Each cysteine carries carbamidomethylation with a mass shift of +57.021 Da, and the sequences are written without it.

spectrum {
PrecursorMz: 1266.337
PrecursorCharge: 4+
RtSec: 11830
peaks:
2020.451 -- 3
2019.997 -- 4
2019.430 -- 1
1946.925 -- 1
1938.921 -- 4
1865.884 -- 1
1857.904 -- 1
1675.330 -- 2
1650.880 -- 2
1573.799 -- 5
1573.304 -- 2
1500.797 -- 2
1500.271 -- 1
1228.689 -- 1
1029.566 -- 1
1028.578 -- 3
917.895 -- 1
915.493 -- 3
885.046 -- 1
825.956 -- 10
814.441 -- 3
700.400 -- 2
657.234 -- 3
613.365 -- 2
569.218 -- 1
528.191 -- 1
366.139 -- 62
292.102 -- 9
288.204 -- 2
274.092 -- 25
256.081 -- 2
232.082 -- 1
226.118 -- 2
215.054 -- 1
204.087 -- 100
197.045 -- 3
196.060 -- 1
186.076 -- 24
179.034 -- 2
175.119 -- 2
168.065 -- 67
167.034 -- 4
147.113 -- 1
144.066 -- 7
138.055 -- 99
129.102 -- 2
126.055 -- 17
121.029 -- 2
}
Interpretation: unknown

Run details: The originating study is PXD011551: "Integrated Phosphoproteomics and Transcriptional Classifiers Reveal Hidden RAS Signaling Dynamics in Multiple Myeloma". Biological source: Homo sapiens. Digestion of the proteins employed trypsin. Precursors were fragmented using HCD; instrument: Q Exactive Plus.